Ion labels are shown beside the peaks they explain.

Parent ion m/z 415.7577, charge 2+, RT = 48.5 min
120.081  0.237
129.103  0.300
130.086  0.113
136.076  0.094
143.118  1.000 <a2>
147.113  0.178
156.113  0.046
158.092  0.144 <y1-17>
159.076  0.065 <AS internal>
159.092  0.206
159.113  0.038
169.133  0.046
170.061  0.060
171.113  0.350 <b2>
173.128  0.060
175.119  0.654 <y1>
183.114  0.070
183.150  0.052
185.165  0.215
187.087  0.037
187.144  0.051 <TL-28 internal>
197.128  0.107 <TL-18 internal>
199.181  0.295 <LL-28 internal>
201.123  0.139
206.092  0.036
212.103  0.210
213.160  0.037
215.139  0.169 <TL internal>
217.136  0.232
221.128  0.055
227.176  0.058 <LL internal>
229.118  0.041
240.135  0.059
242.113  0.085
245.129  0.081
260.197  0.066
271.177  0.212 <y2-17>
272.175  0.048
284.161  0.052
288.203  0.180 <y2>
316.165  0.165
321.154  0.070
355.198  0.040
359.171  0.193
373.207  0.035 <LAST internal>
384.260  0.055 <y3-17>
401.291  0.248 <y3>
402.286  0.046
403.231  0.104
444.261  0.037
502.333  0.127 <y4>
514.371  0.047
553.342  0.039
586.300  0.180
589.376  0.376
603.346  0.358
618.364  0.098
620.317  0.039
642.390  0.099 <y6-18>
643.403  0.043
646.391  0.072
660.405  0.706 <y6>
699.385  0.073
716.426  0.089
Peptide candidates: {"GLASTLLR": "99%"}
Elemental formula: C36H67N11O11
Precursor mass error: -1.6 ppm
Matched intensity: 48%
Bonds covered: 5 of 7
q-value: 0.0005
Neutral mass: 829.501 Da
Stretches of unproven order: G1-L2, A3-S4

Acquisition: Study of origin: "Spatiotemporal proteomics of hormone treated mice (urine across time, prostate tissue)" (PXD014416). Organism(s): Mus musculus. Experimental condition: material: prostate; treatment: untreated; time: 8 weeks. Enzyme: trypsin. Instrument and fragmentation method: Q Exactive, HCD.